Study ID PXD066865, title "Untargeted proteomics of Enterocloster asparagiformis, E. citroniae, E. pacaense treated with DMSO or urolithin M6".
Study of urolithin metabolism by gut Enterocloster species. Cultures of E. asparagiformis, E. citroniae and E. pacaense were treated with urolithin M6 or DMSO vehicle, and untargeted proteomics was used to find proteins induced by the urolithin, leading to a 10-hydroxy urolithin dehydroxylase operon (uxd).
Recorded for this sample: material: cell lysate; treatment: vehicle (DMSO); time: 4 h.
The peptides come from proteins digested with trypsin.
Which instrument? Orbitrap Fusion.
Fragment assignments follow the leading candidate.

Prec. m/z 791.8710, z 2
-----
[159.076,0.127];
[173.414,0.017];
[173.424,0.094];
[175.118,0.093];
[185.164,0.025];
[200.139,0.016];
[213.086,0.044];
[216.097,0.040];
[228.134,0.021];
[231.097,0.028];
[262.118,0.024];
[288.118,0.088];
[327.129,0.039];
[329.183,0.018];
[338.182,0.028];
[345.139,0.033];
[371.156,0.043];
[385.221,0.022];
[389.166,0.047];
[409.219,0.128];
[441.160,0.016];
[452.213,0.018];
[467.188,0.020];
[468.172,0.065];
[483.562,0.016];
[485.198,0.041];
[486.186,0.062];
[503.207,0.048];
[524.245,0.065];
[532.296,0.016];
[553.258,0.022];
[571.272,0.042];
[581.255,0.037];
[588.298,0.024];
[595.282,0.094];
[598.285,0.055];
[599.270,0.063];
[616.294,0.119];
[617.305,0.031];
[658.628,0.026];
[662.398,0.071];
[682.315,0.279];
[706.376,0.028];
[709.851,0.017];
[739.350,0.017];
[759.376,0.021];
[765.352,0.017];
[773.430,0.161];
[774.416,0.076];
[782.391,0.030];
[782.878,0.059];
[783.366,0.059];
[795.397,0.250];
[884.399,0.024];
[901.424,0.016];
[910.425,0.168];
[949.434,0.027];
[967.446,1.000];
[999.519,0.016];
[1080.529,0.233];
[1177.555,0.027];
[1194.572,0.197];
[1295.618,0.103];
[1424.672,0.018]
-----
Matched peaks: 175.118 is y1 +R, 338.182 is y2 +Y, 409.219 is y3 +A, 524.245 is y4 +D, 595.282 is y5 +A, 682.315 is y6 +S, 795.397 is y7 +L, 910.425 is y8 +D, 967.446 is y9 +G, 1080.529 is y10 +L, 1194.572 is y11 +N, 1295.618 is y12 +T, 1424.672 is y13 +E, 159.076 is b2 +SA, 288.118 is b3 +E, 389.166 is b4 +T, 503.207 is b5 +N, 616.294 is b6 +L, 901.424 is b9 +GDL, 949.434 is y9-H2O, 1177.555 is y11-NH3, 739.350 is y14-H2O(2+), 371.156 is b4-H2O, 485.198 is b5-H2O, 486.186 is b5-NH3, 598.285 is b6-H2O, 599.270 is b6-NH3, 884.399 is b9-NH3, 588.298 is a6, 200.139 is internal NL-CO, 213.086 is internal ET-H2O, 216.097 is internal TN, 228.134 is internal NL, 231.097 is internal ET, 327.129 is internal ETN-H2O, 329.183 is internal TNL, 345.139 is internal ETN
Putative peptide: SAETNLGDLSADAYR
Confidence: 0.99
Calculated mass: 1581.7271 Da; Explained intensity: 78%; Backbone bonds with an ion: 13 of 14; Protein: 5'-nucleotidase, C-terminal domain protein (CLOSTASPAR_00285, C0CTI7); Location: 413-427; Species: [Clostridium] asparagiforme; Precursor neutral mass: 1581.727 Da; Order taken from the database: S1-A2